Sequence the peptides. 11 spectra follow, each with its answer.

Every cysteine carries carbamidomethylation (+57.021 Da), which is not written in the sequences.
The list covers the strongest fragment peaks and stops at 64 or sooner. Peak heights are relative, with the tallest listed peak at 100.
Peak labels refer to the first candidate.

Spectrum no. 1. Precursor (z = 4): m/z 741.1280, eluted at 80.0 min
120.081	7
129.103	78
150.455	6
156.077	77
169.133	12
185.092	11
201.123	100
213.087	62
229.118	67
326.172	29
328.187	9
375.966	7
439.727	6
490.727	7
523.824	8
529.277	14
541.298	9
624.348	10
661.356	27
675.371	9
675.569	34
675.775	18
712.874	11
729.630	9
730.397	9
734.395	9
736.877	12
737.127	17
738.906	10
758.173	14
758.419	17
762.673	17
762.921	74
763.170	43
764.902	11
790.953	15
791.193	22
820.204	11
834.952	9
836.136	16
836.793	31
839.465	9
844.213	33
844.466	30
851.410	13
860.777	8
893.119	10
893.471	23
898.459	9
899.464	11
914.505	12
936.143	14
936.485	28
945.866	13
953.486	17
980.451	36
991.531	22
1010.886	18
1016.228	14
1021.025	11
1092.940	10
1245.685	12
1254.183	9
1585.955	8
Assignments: 120.08 = Imm-F; 156.08 = y1; 201.12 = a2; 229.12 = b2; 326.17 = EPV internal; 490.73 = b8^2; 529.28 = y9^2; 541.30 = PVEKS internal; 661.36 = y17^3; 712.87 = y12-17^2; 736.88 = precursor-17^4; 737.13 = precursor-17^4 isotope; 764.90 = y13^2; 851.41 = b7; 893.47 = y15^2; 898.46 = b23^3; 936.14 = b24^3; 936.49 = b24^3 isotope; 980.45 = b8; 991.53 = y17^2
Possible identities:
1. DLFRSTMEPVEKSLRDAKMDKSQIH 90%
Precursor error: -0.6 ppm; Precursor neutral mass: 2960.483 Da; Residues whose order the peaks leave open: D1-L2, F3-M7, P9-V10, E11-K12, S13-D16, A17-Q23

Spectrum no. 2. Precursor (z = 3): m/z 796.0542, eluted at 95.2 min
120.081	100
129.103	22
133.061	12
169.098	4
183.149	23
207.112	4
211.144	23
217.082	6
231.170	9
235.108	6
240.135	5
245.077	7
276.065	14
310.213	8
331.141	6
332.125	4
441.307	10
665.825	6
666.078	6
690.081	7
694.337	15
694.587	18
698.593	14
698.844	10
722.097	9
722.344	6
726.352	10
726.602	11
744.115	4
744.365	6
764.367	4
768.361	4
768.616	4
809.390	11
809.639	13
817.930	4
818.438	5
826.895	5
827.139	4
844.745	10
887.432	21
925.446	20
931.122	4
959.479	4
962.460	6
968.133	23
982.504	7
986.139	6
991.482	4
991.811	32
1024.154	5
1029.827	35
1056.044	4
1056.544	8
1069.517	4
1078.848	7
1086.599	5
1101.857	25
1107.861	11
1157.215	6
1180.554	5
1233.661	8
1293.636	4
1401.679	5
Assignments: 120.08 = Imm-F; 276.07 = b2; 817.93 = y14^2; 818.44 = y14^2 isotope; 982.50 = y17^2; 1056.04 = y18^2; 1056.54 = y18^2 isotope; 1086.60 = y9; 1233.66 = y10
Possible identities:
1. DCFSEIQSSVFGEKLRQQVE 90%
Precursor error: +5.7 ppm; Precursor neutral mass: 2385.141 Da; Residues whose order the peaks leave open: D1-C2, S4-I6, Q7-V10, G12-E20

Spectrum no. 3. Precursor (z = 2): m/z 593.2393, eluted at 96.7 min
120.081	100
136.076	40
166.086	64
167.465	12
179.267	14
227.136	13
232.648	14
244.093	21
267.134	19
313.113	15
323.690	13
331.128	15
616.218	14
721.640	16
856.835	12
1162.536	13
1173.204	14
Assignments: 120.08 = Imm-F; 136.08 = Imm-Y; 166.09 = y1; 244.09 = b2; 267.13 = y2; 313.11 = b3-18; 331.13 = b3
Possible identities:
1. DQSYFDYTF 99%
Precursor error: -1.8 ppm; Precursor neutral mass: 1184.464 Da; Residues whose order the peaks leave open: D1-Q2, Y4-Y7

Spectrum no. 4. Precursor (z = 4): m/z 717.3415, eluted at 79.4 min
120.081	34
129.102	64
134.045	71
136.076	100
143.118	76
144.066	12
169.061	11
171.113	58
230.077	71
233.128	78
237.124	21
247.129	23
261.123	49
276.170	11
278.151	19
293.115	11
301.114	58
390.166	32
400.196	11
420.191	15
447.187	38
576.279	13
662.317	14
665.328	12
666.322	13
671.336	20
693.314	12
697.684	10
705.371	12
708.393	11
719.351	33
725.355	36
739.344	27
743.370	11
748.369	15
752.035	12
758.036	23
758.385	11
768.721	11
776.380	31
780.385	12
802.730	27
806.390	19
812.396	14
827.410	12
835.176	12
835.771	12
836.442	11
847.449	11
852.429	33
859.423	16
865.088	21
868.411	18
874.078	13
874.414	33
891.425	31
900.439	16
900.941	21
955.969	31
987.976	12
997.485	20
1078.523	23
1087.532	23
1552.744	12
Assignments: 120.08 = Imm-F; 134.05 = y1; 136.08 = Imm-Y; 230.08 = b2; 247.13 = y2; 301.11 = b3; 390.17 = PYE internal; 447.19 = PYEG internal; 576.28 = b5; 662.32 = b12^2; 693.31 = y6; 725.36 = b19^3; 739.34 = b6; 776.38 = b14^2; 852.43 = b7; 874.08 = b23^3; 874.41 = b23^3 isotope; 891.43 = b16^2; 997.49 = b18-17^2; 1078.52 = b9-17; 1087.53 = b19^2
Possible identities:
1. DNAFKYIKDNGGIDTEKTYPYEGID 90%
Precursor error: +0.8 ppm; Precursor neutral mass: 2865.337 Da; Residues whose order the peaks leave open: D1-N2, F4-K5, K8-G12, I13-D14, T15-E16, K17-Y19, P20-G23

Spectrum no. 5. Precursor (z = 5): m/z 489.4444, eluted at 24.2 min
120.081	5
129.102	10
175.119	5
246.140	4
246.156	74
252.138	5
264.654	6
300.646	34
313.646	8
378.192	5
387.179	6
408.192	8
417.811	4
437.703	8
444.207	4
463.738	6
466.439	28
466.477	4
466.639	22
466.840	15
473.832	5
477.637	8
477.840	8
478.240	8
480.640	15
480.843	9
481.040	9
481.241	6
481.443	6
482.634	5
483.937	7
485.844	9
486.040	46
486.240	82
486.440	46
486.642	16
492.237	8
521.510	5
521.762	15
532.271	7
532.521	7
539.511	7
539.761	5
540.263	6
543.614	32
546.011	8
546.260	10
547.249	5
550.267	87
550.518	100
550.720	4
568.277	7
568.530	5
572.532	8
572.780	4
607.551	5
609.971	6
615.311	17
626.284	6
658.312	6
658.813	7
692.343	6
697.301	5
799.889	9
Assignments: 175.12 = y1; 246.16 = y2; 300.65 = b5^2; 378.19 = y9^3; 408.19 = b7^2; 466.44 = y20^5; 466.64 = y20^5 isotope; 466.84 = y20^5 2nd isotope; 485.84 = precursor-18^5; 486.04 = precursor-17^5; 486.24 = precursor-17^5 isotope; 486.44 = precursor-17^5 2nd isotope; 486.64 = precursor-17^5 3rd isotope; 492.24 = b9^2; 543.61 = y14^3; 547.25 = y5; 615.31 = y16^3; 658.31 = y11-17^2; 658.81 = y11-17^2 isotope; 697.30 = b6-17
Possible identities:
1. DRRGDNTPAKAERRSWGEDAR 90%
Precursor error: -0.2 ppm; Precursor neutral mass: 2442.186 Da; Residues whose order the peaks leave open: R2-D5, N6-T7, P8-A9, K10-E12, R13-W16, G17-D19

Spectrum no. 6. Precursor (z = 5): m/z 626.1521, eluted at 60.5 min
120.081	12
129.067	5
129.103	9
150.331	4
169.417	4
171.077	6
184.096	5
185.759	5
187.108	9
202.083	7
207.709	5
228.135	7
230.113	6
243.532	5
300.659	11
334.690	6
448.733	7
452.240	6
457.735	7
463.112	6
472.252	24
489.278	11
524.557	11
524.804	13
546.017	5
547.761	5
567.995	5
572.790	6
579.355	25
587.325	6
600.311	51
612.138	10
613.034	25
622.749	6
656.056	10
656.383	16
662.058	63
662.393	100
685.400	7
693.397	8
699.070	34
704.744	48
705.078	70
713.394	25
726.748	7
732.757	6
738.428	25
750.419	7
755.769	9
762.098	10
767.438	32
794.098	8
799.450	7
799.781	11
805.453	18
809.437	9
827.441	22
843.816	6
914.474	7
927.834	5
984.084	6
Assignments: 120.08 = Imm-F; 202.08 = NS internal; 228.14 = LN internal; 230.11 = TQ internal; 300.66 = b5^2; 448.73 = b8-18^2; 457.74 = b8^2; 472.25 = b4; 579.36 = y14^3; 600.31 = b5; 613.03 = y15^3; 622.75 = precursor-17^5; 662.06 = y16^3; 662.39 = y16^3 isotope; 685.40 = a6; 704.74 = y17^3; 705.08 = y17^3 isotope; 713.39 = b6; 738.43 = y18^3; 767.44 = y19^3; 805.45 = y20^3; 827.44 = b7; 914.47 = b8
Possible identities:
1. DRSLQLNSTQFTPLKNKRNRQLLARE 90%
Precursor error: +2.3 ppm; Precursor neutral mass: 3125.724 Da; Residues whose order the peaks leave open: D1-L4, P13-E26

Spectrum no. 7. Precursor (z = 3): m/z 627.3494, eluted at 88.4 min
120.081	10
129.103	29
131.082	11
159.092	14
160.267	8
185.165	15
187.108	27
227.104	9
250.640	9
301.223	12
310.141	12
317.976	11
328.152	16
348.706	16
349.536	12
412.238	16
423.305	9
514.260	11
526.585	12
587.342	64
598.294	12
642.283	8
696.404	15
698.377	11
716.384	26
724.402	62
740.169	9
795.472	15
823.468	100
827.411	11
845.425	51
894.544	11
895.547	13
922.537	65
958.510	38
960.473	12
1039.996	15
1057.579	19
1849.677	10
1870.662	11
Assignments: 129.10 = y1-18; 227.10 = EP internal; 310.14 = PET-18 internal; 328.15 = PET internal; 412.24 = b7^2; 514.26 = b4; 587.34 = y5; 696.40 = a6; 698.38 = y6-18; 716.38 = y6; 724.40 = b6; 795.47 = a7; 823.47 = b7; 827.41 = y7-18; 845.43 = y7; 894.54 = a8; 922.54 = b8; 958.51 = y8; 1057.58 = y9
Possible identities:
1. DLREPIVVIEEPETIK 90%
Precursor error: -2.1 ppm; Precursor neutral mass: 1879.026 Da; Residues whose order the peaks leave open: D1-E4, P5-I6, P12-K16

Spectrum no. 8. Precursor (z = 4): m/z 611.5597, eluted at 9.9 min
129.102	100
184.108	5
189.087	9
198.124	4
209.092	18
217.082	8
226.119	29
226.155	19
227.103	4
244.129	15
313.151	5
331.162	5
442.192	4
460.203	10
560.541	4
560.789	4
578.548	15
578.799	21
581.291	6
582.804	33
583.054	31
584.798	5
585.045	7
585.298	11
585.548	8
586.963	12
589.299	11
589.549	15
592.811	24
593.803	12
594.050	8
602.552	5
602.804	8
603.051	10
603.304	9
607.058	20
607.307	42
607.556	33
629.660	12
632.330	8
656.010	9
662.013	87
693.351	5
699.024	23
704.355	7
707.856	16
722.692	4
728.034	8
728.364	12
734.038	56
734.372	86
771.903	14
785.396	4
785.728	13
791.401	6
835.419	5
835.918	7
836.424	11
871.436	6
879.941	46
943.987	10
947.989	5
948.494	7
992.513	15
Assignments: 189.09 = SE-28 internal; 217.08 = SE internal; 226.12 = b2-18; 226.16 = PK internal; 227.10 = b2-17; 244.13 = b2; 313.15 = b3-18; 331.16 = b3; 442.19 = b4-18; 460.20 = b4; 582.80 = y20^4; 583.05 = y20^4 isotope; 586.96 = y15^3; 592.81 = y10^2; 607.06 = precursor-18^4; 607.31 = precursor-17^4; 607.56 = precursor-17^4 isotope; 629.66 = y16^3; 662.01 = y17^3; 707.86 = y12^2; 734.04 = y19^3; 734.37 = y19^3 isotope; 771.90 = y13^2; 785.40 = b20^3; 836.42 = y14^2; 879.94 = y15^2; 943.99 = y16^2; 992.51 = y17^2
Possible identities:
1. DKSEPKSEKTEHRSERAETKA 99%
Precursor error: -0.1 ppm; Precursor neutral mass: 2442.210 Da; Residues whose order the peaks leave open: T10-E11, H12-K20

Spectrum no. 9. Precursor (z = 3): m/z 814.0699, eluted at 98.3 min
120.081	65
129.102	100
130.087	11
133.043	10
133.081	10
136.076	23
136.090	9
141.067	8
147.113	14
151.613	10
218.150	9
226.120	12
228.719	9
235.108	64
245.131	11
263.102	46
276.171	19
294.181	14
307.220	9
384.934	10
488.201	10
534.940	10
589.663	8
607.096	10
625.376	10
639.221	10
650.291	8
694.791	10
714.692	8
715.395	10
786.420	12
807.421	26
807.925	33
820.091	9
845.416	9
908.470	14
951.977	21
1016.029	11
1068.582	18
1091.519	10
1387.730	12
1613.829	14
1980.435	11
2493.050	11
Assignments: 120.08 = Imm-F; 129.10 = y1-18; 130.09 = y1-17; 136.08 = Imm-Y; 147.11 = y1; 235.11 = a2; 263.10 = b2; 276.17 = y2-18; 294.18 = y2; 807.42 = y13^2; 807.93 = y13^2 isotope; 908.47 = y15^2; 951.98 = y16^2; 1016.03 = y17^2; 1068.58 = y8; 1387.73 = y11; 1613.83 = y13
Possible identities:
1. DFFKSAMPEGYVQERTIFFK 90%
Precursor error: -2.2 ppm; Precursor neutral mass: 2439.188 Da; Residues whose order the peaks leave open: D1-F2, A6-M7, P8-E9, G10-V12, Q13-F18

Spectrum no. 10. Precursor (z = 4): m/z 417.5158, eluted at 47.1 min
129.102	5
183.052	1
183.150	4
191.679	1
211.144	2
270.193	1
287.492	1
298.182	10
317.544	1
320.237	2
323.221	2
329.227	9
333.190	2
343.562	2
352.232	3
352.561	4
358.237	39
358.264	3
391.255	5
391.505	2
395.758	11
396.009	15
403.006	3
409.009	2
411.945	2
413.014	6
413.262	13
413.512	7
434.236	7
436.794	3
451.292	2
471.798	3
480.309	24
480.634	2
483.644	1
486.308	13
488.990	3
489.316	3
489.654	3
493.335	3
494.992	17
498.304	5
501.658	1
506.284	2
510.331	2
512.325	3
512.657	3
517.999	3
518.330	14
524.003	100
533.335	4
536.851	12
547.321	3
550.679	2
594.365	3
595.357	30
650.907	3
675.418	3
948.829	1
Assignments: 183.15 = a2; 211.14 = b2; 270.19 = LR internal; 298.18 = b5^2; 333.19 = y3; 358.24 = y9^3; 411.95 = b10^3; 413.01 = precursor-18^4; 413.26 = precursor-17^4; 413.51 = precursor-17^4 isotope; 434.24 = y4; 471.80 = y8-17^2; 480.31 = y8^2; 486.31 = y12^3; 498.30 = LRLD internal; 524.00 = y13^3; 536.85 = y9^2; 547.32 = y5; 594.37 = y10^2; 595.36 = b5; 650.91 = y11^2; 675.42 = y6
Possible identities:
1. PLRLDIKRKLTARS 99%
Precursor error: -1.5 ppm; Precursor neutral mass: 1666.034 Da; Residues whose order the peaks leave open: K7-R8, A12-S14

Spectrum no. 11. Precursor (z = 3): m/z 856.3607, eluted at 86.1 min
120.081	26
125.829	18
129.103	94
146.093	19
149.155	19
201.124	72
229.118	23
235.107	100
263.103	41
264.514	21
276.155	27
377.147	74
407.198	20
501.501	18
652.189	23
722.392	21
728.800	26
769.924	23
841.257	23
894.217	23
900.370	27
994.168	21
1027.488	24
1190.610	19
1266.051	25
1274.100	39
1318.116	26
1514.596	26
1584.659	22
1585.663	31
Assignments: 120.08 = Imm-F; 201.12 = LS internal; 235.11 = a2; 263.10 = b2; 276.16 = y2; 377.15 = b3; 407.20 = y3; 728.80 = y13^2; 900.37 = y17^2; 1514.60 = b14; 1584.66 = y15; 1585.66 = y15 isotope
Possible identities:
1. DFNMFLSQAGGACDCGDKSVMKE 90%
Precursor error: +0.2 ppm; Precursor neutral mass: 2566.060 Da; Residues whose order the peaks leave open: D1-F2, M4-L6, S7-Q8, A9-G10, G11-D14, C15-V20, K22-E23

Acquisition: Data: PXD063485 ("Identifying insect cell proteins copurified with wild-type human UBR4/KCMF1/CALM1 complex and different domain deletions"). Sample organism: Trichoplusia ni. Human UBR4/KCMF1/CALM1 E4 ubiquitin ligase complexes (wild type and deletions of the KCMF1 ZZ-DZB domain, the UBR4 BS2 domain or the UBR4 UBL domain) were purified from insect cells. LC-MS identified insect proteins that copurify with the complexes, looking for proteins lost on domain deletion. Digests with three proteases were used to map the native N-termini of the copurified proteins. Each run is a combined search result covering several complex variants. Digest: Asp-N. Tandem mass spectra were obtained on Orbitrap Exploris 480 by means of HCD fragmentation.